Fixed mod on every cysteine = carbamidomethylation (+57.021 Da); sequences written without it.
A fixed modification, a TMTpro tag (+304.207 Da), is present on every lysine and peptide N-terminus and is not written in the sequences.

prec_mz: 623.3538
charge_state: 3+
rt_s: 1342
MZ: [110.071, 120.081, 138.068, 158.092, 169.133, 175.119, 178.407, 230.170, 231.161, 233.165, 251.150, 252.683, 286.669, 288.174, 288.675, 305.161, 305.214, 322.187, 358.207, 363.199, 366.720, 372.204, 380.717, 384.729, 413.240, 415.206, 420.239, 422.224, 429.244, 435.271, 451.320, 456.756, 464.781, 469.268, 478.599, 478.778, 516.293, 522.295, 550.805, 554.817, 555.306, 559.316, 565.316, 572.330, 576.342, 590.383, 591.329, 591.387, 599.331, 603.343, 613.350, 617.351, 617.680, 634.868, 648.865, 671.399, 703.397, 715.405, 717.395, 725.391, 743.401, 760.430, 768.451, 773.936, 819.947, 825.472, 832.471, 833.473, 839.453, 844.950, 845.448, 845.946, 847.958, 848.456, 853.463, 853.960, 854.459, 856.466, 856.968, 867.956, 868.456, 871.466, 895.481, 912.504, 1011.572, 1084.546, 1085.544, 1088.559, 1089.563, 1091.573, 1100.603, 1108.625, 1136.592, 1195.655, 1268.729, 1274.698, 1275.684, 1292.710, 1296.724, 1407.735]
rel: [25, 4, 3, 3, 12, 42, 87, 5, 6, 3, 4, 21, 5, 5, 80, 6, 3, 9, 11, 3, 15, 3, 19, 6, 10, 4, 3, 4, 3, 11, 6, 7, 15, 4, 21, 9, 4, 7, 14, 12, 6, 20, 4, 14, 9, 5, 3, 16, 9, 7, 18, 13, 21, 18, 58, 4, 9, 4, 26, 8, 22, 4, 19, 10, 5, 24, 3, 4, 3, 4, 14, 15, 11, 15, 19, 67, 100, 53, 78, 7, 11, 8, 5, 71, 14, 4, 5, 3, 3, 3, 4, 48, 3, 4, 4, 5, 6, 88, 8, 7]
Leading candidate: RDPSPVSGPVHLFR
Match probability: 0.99
Mods: only the fixed ones | Molecular formula: C78[13C]7H135N23[15N]2O22 | Calculated monoisotopic mass: 1867.0389 Da | Precursor mass error: +0.4 ppm | Share of listed intensity explained: 52% | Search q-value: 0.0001 | Source protein: N-acetylglucosamine-1-phosphotransferase subunit gamma (GNPTG, Q9UJJ9) | Location: 53-66 | Organism: Homo sapiens | Neutral mass: 1867.040 Da | Order not fixed by the main ion series: none
Annotated peaks: y1 175.119 | y2 322.187 | y3 435.271 | y4 572.330 | y4++ 286.669 | y5 671.399 | y6 768.451 | y6++ 384.729 | y7 825.472 | y7++ 413.240 | y8 912.504 | y8++ 456.756 | y9 1011.572 | y10 1108.625 | y10++ 554.817 | y11 1195.655 | y12 1292.710 | y13 1407.735 | b1++ 231.161 | b2 576.342 | b2++ 288.675 | b4 760.430 | b4++ 380.717 | b5++ 429.244 | b6++ 478.778 | b7++ 522.295 | b8 1100.603 | b8++ 550.805 | b9++ 599.331 | b10 1296.724 | b10++ 648.865 | b11++ 717.395 | b12++ 773.936 | y1-NH3 158.092 | y2-NH3 305.161 | y4-NH3 555.306 | y8-NH3 895.481 | y12-H2O 1274.698 | y12-NH3 1275.684 | b2-NH3 559.316 | b4-NH3 743.401 | b4-NH3++ 372.204 | b5-H2O++ 420.239 | a10 1268.729 | precursor-H2O+++ 617.351 | precursor-NH3+++ 617.680 | int(HL) 251.150 | imm. H 110.071 | imm. F 120.081 | tag ion 305.214

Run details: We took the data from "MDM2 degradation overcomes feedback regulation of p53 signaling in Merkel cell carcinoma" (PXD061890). The origin of the sample is Homo sapiens. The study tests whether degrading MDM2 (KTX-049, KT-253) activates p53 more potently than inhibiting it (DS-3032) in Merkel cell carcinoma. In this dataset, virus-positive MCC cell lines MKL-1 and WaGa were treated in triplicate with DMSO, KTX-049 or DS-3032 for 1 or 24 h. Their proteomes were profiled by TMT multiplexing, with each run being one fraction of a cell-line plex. The digestion used trypsin. Fragment spectra were generated by HCD and measured on Orbitrap Fusion Lumos.